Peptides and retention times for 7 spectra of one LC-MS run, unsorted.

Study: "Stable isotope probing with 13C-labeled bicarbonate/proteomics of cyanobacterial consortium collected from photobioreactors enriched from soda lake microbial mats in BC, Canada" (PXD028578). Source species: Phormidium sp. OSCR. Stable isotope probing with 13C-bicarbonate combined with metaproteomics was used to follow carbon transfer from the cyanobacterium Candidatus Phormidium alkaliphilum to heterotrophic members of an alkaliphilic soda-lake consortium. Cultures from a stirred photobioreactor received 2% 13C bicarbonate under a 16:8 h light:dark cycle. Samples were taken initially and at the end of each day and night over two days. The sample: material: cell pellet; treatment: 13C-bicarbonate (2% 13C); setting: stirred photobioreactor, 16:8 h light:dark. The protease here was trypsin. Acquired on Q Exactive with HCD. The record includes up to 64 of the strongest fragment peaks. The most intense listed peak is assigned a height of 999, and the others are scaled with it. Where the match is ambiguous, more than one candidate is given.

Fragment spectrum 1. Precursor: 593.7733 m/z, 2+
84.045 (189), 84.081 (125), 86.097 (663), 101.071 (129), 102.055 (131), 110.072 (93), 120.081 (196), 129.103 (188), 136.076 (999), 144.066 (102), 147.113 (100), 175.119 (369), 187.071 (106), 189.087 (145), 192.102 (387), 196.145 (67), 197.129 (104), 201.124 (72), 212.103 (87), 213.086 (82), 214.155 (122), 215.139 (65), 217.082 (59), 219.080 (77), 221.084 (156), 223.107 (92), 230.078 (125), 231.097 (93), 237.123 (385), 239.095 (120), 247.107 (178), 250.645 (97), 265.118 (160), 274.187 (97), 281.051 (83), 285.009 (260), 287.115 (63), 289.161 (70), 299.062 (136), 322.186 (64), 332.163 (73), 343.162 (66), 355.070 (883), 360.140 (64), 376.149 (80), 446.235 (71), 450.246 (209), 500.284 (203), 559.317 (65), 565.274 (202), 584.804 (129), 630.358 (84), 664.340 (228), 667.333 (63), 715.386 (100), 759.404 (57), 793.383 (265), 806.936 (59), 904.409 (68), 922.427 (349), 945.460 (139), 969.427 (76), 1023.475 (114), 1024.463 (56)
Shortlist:
1) YTEEVDQFR - secure
What each peak is:
84.045,immonium E-H2O
101.071,immonium Q
102.055,immonium E
120.081,immonium F
136.076,immonium Y
175.119,y1
237.123,a2
247.107,b2-H2O
265.118,b2
322.186,y2
343.162,VDQ internal
360.140,TEE internal
376.149,b3-H2O
450.246,y3
565.274,y4
664.340,y5
793.383,y6
904.409,y7-H2O
922.427,y7
1023.475,y8
Eluted at 85.7 min

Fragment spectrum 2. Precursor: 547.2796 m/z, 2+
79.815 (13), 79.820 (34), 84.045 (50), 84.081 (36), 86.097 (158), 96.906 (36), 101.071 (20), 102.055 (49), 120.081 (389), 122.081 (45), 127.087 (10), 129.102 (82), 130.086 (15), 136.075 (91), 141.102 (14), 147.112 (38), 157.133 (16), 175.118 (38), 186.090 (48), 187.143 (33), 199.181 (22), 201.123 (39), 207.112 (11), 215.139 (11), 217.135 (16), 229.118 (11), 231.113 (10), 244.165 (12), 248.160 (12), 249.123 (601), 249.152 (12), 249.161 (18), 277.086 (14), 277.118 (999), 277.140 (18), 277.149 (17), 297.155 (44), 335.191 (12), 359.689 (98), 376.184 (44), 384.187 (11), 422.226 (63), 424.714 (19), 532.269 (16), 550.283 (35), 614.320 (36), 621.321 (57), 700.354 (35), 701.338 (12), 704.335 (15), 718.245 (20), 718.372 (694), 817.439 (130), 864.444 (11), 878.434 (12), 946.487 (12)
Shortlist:
1) FEVPAQSSTK - secure
What each peak is:
84.045,immonium E-H2O
84.081,immonium K-NH3
101.071,immonium Q
102.055,immonium E
120.081,immonium F
129.102,y1-H2O
130.086,y1-NH3
147.112,y1
201.123,EV-CO internal
229.118,EV internal
248.160,y2
249.123,a2
277.118,b2
297.155,PAQ internal
335.191,y3
359.689,y7++
376.184,b3
384.187,PAQS internal
422.226,y4
532.269,y5-H2O
550.283,y5
621.321,y6
700.354,y7-H2O
701.338,y7-NH3
718.372,y7
817.439,y8
946.487,y9
Eluted at 70.7 min

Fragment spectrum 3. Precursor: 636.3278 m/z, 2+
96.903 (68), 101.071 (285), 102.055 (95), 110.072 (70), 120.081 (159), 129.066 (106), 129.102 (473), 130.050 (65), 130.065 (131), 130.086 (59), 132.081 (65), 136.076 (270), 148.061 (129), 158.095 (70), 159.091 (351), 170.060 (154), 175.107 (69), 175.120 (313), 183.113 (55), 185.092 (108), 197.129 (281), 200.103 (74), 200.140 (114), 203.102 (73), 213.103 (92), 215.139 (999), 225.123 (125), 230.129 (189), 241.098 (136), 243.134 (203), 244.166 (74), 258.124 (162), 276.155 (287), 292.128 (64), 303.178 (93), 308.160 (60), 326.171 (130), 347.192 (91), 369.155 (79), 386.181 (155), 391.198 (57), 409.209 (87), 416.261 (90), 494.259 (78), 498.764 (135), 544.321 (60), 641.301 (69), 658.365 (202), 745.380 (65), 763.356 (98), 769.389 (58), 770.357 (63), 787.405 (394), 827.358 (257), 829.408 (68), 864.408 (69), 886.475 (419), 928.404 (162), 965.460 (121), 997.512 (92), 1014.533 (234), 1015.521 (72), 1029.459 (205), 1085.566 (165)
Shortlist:
1) WAQVENQLQR - secure
What each peak is:
101.071,immonium Q
102.055,immonium E
159.091,immonium W
175.120,y1
230.129,a2
258.124,b2
303.178,y2
369.155,b3-NH3
386.181,b3
416.261,y3
498.764,y8-H2O++
544.321,y4
658.365,y5
769.389,y6-H2O
787.405,y6
886.475,y7
997.512,y8-NH3
1014.533,y8
1085.566,y9
Eluted at 85.3 min

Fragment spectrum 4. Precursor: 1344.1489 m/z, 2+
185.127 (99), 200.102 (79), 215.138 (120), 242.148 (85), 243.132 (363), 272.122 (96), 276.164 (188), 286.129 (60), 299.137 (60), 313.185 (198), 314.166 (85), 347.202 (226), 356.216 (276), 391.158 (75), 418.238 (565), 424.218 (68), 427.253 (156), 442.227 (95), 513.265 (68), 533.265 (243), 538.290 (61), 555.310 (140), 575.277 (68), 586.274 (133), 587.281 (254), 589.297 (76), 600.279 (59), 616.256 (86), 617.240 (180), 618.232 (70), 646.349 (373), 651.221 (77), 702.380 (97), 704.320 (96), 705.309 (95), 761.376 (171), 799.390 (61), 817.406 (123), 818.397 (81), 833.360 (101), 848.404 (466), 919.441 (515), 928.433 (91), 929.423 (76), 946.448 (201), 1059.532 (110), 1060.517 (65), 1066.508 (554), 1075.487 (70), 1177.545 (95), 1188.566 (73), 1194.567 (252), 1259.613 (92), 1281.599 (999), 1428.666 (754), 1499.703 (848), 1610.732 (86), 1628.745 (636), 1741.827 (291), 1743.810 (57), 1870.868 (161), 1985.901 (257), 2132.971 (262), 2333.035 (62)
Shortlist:
1) LELAQFDELEAFSQFASDLDAATR - secure
What each peak is:
185.127,LA internal
200.102,AQ internal
215.138,a2
243.132,b2
276.164,y2
313.185,LAQ internal
314.166,ELA internal
347.202,y3
356.216,b3
391.158,QFD internal
418.238,y4
427.253,b4
442.227,ELAQ internal
533.265,y5
555.310,b5
646.349,y6
702.380,b6
761.376,y7
799.390,b7-H2O
817.406,b7
848.404,y8
919.441,y9
928.433,b8-H2O
929.423,b8-NH3
946.448,b8
1059.532,b9
1066.508,y10
1177.545,y11-NH3
1188.566,b10
1194.567,y11
1259.613,b11
1281.599,y12
1428.666,y13
1499.703,y14
1610.732,y15-H2O
1628.745,y15
1741.827,y16
1870.868,y17
1985.901,y18
2132.971,y19
Eluted at 237.5 min

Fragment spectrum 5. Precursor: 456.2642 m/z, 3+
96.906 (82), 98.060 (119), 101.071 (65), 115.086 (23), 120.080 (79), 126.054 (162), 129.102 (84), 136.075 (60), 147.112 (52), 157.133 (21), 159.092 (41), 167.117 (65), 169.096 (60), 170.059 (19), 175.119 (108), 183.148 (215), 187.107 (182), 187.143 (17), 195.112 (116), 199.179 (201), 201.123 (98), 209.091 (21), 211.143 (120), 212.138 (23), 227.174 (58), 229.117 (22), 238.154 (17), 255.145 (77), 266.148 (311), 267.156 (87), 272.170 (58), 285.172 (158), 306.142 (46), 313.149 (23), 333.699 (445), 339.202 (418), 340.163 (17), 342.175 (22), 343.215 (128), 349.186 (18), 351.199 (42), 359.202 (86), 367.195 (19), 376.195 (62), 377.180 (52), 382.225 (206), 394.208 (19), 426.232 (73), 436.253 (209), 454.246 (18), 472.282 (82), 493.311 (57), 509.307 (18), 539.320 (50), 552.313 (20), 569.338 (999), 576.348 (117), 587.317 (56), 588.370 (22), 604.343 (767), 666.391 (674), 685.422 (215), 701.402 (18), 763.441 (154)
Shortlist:
1) PIQPPAPPPISPR - secure
What each peak is:
101.071,immonium Q
167.117,PP-CO internal
169.096,PA internal
175.119,y1
183.148,a2
195.112,PP internal
201.123,IS internal
211.143,b2
255.145,y2-NH3
266.148,PPA internal
272.170,y2
285.172,y5++
333.699,y6++
339.202,b3
342.175,y3-NH3
359.202,y3
382.225,y7++
394.208,QPPA internal
436.253,b4
472.282,y4
552.313,y5-NH3
569.338,y5
576.348,a6
587.317,b6-NH3
604.343,b6
666.391,y6
763.441,y7
Eluted at 119.4 min

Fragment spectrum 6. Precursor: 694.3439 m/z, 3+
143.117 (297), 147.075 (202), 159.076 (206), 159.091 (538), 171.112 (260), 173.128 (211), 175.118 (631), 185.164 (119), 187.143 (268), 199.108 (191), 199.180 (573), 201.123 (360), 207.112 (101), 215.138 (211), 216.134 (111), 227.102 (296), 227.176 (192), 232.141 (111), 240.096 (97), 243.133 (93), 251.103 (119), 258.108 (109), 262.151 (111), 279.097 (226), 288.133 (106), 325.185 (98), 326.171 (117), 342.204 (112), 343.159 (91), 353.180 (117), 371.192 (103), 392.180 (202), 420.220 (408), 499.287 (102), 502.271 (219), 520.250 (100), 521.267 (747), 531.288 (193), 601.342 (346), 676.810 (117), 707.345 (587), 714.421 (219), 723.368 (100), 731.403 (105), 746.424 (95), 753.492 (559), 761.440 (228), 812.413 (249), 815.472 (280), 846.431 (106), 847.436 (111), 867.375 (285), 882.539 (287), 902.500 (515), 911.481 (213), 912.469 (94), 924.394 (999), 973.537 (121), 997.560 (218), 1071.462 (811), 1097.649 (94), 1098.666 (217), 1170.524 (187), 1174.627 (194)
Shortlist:
1) LIDQDGVAVVFGC[Carbamidomethyl]WTSASR - secure
What each peak is:
143.117,VA-CO internal
159.076,SA internal
159.091,immonium W
171.112,VA internal
175.118,y1
199.180,a2
227.176,b2
262.151,y2
288.133,WT internal
342.204,b3
343.159,DGVA internal
420.220,y4
521.267,y5
707.345,y6
723.368,b7-H2O
812.413,b8
867.375,y7
911.481,b9
924.394,y8
1071.462,y9
1170.524,y10
Eluted at 201.3 min

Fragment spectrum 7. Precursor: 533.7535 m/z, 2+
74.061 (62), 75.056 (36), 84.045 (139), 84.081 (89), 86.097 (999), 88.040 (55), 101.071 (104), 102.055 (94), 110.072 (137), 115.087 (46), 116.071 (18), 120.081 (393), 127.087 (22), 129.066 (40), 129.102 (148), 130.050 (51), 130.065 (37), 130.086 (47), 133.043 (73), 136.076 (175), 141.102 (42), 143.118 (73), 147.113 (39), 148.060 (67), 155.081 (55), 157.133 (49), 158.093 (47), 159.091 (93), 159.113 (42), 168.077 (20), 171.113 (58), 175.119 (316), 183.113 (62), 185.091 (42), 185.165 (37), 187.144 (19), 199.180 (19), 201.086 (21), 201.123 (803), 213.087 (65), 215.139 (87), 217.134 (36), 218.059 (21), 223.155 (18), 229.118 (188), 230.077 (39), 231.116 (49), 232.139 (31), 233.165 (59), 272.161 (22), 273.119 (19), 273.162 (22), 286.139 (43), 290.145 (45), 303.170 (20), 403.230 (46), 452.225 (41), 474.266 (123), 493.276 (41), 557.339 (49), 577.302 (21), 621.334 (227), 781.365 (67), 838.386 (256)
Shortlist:
1) DLGC[Carbamidomethyl]FALDR - secure
What each peak is:
86.097,immonium L/I
88.040,a1
120.081,immonium F
133.043,immonium C(cam)
143.118,LG-CO internal
158.093,y1-NH3
171.113,LG internal
175.119,y1
201.123,a2
218.059,GC[Carbamidomethyl] internal
229.118,b2
273.119,y2-NH3
286.139,b3
290.145,y2
403.230,y3
474.266,y4
621.334,y5
781.365,y6
838.386,y7
Eluted at 133.3 min